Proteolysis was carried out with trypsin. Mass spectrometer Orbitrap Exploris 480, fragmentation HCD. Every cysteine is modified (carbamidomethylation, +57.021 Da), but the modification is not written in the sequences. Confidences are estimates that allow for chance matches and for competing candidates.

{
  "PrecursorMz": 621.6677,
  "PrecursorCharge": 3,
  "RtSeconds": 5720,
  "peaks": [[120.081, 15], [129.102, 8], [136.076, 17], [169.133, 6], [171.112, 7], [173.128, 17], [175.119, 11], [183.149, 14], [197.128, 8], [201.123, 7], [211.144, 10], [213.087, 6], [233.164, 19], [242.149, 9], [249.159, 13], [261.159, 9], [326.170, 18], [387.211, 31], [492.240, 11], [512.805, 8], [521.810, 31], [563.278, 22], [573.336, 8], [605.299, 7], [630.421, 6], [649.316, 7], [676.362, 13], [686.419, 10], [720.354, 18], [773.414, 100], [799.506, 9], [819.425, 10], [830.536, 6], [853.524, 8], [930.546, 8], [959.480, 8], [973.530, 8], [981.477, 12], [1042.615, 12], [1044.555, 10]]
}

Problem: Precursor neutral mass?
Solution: 1861.981 Da, which is the difference m/z − 1.00728 multiplied by 3.

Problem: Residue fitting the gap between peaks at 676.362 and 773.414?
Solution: The separation is 97.052, consistent with proline (P) at residue mass 97.053.

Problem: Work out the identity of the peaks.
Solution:
175.119,y1 +R
492.240,y4 +TTD
563.278,y5 +A
676.362,y6 +L
773.414,y7 +P
387.211,y7(2+)
973.530,y9 +SL
649.316,b6
720.354,b7 +A
819.425,b8 +V
959.480,b10-H2O
249.159,a2
171.112,internal GI
173.128,internal SL-CO
183.149,internal LP-CO
201.123,internal SL
211.144,internal LP
242.149,internal GIA
136.076,immonium Y

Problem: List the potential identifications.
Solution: {"YLDSGIAVASLPLATTDR": "near certain, 99%"}

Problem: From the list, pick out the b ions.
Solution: b6, b7 and b8.

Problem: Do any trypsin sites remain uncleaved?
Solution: No missed cleavages.

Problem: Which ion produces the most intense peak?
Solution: m/z 773.414 is y7: the last 7 residues (PLATTDR), charge 1+.